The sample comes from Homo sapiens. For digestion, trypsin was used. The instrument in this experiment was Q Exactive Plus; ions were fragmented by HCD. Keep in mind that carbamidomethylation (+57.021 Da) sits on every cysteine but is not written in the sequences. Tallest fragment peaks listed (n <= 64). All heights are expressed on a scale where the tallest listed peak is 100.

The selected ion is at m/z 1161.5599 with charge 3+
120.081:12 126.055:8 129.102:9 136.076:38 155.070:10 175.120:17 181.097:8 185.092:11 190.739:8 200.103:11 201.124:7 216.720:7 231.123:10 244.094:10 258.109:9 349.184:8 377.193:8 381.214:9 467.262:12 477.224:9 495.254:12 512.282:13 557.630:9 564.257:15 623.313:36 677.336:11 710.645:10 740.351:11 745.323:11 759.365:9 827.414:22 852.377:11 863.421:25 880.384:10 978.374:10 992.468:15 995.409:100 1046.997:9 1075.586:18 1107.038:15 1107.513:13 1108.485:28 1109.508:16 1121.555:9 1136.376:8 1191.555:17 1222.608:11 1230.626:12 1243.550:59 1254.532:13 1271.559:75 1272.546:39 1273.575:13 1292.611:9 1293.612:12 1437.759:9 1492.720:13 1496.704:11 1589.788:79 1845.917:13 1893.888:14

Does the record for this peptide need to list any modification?
None.

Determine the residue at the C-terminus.
Arginine, written R.

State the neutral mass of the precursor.
Mass (neutral) 3481.658 Da, computed as (m/z − 1.00728) × 3.

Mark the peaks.
| m/z | ion |
|---|---|
| 136.08 | Imm-Y |
| 175.12 | y1 |
| 185.09 | PS internal |
| 200.10 | AQ internal |
| 201.12 | SL internal |
| 258.11 | QE internal |
| 477.22 | y4 |
| 495.25 | PPTAGA internal |
| 564.26 | y5 |
| 677.34 | y6 |
| 863.42 | y7 |
| 880.38 | b7 |
| 978.37 | b8-NH3 |
| 992.47 | y8 |
| 995.41 | b8 |
| 1108.49 | b9 |
| 1191.56 | y10 |
| 1254.53 | b10-NH3 |
| 1271.56 | b10 |
| 1292.61 | y11 |
| 1293.61 | y24-NH3++ |
| 1492.72 | y13 |
| 1589.79 | y14 |
| 1845.92 | y17 |
| 1893.89 | b17 |

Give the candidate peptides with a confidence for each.
RSESYQEDIYPPTAGAQPSLTAQEWLSGMNR [0.90]

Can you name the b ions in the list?
b7, b8, b9, b10 and b17.

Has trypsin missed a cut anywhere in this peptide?
The number of missed sites is 1: after R1.

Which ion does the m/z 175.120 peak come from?
What appears at m/z 175.120 is y1, namely the last residue (R), charge 1+.

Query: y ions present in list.
y1, y4, y5, y6, y7, y8, y10, y11, y13, y14 and y17.